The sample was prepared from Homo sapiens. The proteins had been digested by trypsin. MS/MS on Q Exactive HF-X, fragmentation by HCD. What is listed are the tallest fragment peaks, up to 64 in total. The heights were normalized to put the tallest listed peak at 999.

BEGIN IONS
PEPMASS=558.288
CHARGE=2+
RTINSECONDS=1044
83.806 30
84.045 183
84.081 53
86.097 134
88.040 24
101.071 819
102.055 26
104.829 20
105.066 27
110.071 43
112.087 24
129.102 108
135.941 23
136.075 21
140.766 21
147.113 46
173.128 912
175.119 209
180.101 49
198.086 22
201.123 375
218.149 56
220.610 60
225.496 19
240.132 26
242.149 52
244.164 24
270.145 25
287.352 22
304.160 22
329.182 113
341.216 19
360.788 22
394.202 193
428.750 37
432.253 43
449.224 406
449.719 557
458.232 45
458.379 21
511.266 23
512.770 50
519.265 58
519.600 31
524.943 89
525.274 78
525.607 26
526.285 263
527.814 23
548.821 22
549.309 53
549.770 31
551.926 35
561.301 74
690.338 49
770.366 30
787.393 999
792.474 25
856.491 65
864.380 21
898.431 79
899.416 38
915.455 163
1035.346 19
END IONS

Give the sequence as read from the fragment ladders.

The precursor sits at m/z 558.288 with charge 2+, so the neutral mass is 1114.561 Da.

Here is the y series, read from the C-terminus and starting from water plus a proton (19.018):
y1 175.119: +156.101 = R
y2 304.160: +129.041 = E
y3 432.253: +128.093 = K
y4 561.301: +129.048 = E
y5 690.338: +129.037 = E
y6 787.393: +97.055 = P
y7 915.455: +128.062 = Q
MH+ exceeds the last y ion by 200.11, corresponding to a gap, perhaps L/I + S, or T + V

Here is the b series, read from the N-terminus and starting from a proton (1.007):
b2 201.123: +200.116 = a gap, perhaps L/I + S, or T + V
b3 329.182: +128.059 = Q

So far the sequence reads <gap 200.116>QPEEKER, with masses in place of the unread parts.

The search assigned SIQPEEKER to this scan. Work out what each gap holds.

The gap of 200.116 is SI, calculated 200.116.
Calculated mass 1114.562 Da; observed 1114.561 Da.

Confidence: 99%
Fragment ions: 84.045 (E-H2O immonium), 84.081 (K-NH3 immonium), 86.097 (L/I immonium), 101.071 (Q immonium), 102.055 (E immonium), 112.087 (R-NH3 immonium), 173.128 (a2), 175.119 (y1), 201.123 (b2), 242.149 (int. IQ), 304.160 (y2), 329.182 (b3), 394.202 (y6++), 432.253 (y3), 449.224 (y7-H2O++), 449.719 (y7-NH3++), 458.232 (y7++), 549.770 (parent-NH3++), 561.301 (y4), 690.338 (y5), 770.366 (y6-NH3), 787.393 (y6), 898.431 (y7-NH3), 915.455 (y7)